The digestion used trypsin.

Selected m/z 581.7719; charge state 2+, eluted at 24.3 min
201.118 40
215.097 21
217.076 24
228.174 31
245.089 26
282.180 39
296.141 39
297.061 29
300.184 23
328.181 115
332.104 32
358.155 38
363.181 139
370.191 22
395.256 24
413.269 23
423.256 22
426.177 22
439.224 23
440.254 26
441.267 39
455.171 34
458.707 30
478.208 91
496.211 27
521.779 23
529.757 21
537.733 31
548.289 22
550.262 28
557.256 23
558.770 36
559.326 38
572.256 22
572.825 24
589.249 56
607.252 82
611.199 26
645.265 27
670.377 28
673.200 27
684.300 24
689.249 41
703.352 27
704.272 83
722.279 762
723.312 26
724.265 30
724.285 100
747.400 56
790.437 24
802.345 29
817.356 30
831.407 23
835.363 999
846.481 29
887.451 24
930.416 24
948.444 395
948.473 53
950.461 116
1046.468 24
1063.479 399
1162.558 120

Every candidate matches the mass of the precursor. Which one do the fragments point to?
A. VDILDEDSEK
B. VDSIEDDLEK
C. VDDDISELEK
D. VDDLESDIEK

Final answer: A, VDILDEDSEK. The matched b and y ions number 9 for A, 2 for B, 3 for C and 3 for D.

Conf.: high, 99%
Annotation: b2 (215.10) | a3 (300.18) | b3 (328.18) | EDS internal (332.10) | y3 (363.18) | b4-H2O (423.26) | b4 (441.27) | y4 (478.21) | y5-H2O (589.25) | y5 (607.25) | y6-H2O (704.27) | y6 (722.28) | y7-H2O (817.36) | y7 (835.36) | y8 (948.44) | y9 (1063.48)